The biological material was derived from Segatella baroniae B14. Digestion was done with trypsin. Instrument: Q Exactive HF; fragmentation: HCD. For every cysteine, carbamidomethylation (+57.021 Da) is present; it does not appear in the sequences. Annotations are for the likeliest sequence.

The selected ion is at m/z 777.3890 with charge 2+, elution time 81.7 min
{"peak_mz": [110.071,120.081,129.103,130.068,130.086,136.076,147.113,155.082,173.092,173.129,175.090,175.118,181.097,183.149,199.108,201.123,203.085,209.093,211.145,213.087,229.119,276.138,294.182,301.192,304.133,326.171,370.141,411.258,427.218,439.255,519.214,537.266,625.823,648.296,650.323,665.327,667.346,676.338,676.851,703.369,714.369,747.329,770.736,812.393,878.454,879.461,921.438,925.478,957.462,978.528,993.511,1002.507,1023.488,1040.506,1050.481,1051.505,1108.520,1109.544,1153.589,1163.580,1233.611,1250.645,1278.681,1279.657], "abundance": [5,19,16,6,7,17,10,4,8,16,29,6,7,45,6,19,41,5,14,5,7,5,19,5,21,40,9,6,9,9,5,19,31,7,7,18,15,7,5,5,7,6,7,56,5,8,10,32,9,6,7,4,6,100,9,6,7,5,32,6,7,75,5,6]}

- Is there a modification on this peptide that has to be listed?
  No modifications to list.

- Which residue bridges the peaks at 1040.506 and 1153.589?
  The residue mass of leucine or isoleucine (L/I) is 113.084, which matches the gap of 113.083.

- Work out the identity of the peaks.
  120.081	immonium F
129.103	y1-H2O+
130.086	y1-NH3+
147.113	y1+
155.082	internal AT-H2O
173.092	internal AT
175.090	a2+
181.097	internal TP-H2O
183.149	internal PI-CO
199.108	internal TP
201.123	internal ID-CO
203.085	b2+
211.145	internal PI
229.119	internal ID
276.138	a3+
294.182	y2+
304.133	b3+
326.171	internal PID
427.218	internal TPID
439.255	internal PIDI
537.266	y4+
625.823	y10++
648.296	y5-NH3+
665.327	y5+
667.346	y11-H2O++
812.393	y6+
925.478	y7+
1023.488	y8-NH3+
1040.506	y8+
1153.589	y9+
1233.611	y10-NH3+
1250.645	y10+

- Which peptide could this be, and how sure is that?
  1. MATPIDIFQNEFK 99%

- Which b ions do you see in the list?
  b2 and b3.

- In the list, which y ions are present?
  y1, y2, y4, y5, y6, y7, y8, y9 and y10.

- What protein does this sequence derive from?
  RagB/SusD domain protein (PBR_2273, D8DYL5), residues 363 to 375.

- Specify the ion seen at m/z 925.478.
  At m/z 925.478 the ion is y7+, which denotes the last 7 residues (IFQNEFK), charge 1+.